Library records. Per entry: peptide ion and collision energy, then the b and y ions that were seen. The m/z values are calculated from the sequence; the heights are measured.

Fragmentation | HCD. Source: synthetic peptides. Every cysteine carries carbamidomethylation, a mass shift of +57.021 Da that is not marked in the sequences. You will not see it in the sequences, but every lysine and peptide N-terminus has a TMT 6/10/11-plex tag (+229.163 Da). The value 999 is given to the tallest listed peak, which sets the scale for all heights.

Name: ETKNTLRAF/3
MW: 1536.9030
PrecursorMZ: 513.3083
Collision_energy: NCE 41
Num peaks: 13
166.09 368 y1
237.12 131 y2
359.21 263 b1
393.22 66 y3
409.26 421 b3^2
460.26 92 b2
466.28 618 b4^2
506.31 131 y4
516.81 999 b5^2
573.35 421 b6^2
590.36 315 y8^2
607.36 105 y5
721.40 197 y6

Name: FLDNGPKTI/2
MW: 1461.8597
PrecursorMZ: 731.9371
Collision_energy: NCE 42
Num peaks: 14
377.24 859 b1
490.32 270 b2
590.41 50 y3
605.35 999 b3
615.87 140 b7^2
666.39 60 b8^2
687.46 330 y4
719.39 280 b4
744.48 340 y5
776.41 220 b5
858.52 300 y6
873.47 40 b6
973.55 170 y7
1086.64 110 y8

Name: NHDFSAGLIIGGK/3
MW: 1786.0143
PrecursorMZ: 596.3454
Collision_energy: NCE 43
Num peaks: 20
241.14 100 b2^2
298.65 629 b3^2
344.21 100 b1
372.19 300 b4^2
376.28 160 y1
415.70 400 b5^2
433.30 240 y2
451.22 130 b6^2
479.73 519 b7^2
481.27 140 b2
490.32 999 y3
536.27 10 b8^2
596.30 350 b3
603.40 490 y4
716.49 90 y5
743.37 80 b4
830.40 70 b5
901.44 60 b6
958.46 240 b7
1071.54 50 b8

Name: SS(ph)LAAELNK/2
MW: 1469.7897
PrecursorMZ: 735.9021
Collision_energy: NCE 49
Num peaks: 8
317.20 999 b1
484.20 90 b2
490.32 549 y2
603.40 270 y3
668.32 50 b4
732.45 80 y4
803.48 110 y5
874.52 50 y6

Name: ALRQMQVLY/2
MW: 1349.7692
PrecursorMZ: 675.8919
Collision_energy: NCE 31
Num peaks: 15
182.08 70 y1
295.17 130 y2
301.21 40 b1
349.73 20 b4^2
414.29 30 b2
415.25 60 b5^2
479.28 490 b6^2
528.81 759 b7^2
570.39 40 b3
585.35 999 b8^2
829.49 50 b5
957.55 150 b6
1050.58 70 y8
1056.62 200 b7
1169.70 50 b8

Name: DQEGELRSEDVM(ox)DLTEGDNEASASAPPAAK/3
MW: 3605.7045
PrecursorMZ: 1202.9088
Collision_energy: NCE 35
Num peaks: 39
308.21 70 y4^2
345.20 120 b1
356.73 220 y5^2
376.28 130 y1
447.31 120 y2
473.26 30 b2
518.35 60 y3
529.28 20 b7^2
602.30 60 b3
615.40 250 y4
637.31 10 b9^2
694.83 220 b10^2
712.46 999 y5
744.36 20 b11^2
783.49 120 y6
788.36 90 b5
817.88 20 b12^2
870.52 140 y7
875.39 150 b13^2
901.45 30 b6
931.94 30 b14^2
941.56 80 y8
982.46 20 b15^2
1028.59 110 y9
1046.98 40 b16^2
1057.55 20 b7
1099.63 90 y10
1133.01 100 b18^2
1190.03 10 b19^2
1228.67 20 y11
1254.55 70 b20^2
1290.07 40 b21^2
1333.58 20 b22^2
1342.72 40 y12
1388.65 70 b10
1412.62 30 b24^2
1448.14 30 b25^2
1487.72 20 b11
1514.76 20 y14

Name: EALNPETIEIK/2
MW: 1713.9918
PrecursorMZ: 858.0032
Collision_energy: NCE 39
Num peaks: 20
359.21 799 b1
376.28 649 y1
430.25 999 b2
489.36 390 y2
543.33 539 b3
618.40 270 y3
657.38 649 b4
731.49 90 y4
754.43 30 b5
832.53 90 y5
883.47 90 b6
961.58 20 y6
984.52 60 b7
1058.63 200 y7
1097.60 20 b8
1172.67 40 y8
1226.65 50 b9
1285.76 10 y9
1339.73 10 b10
1356.79 10 y10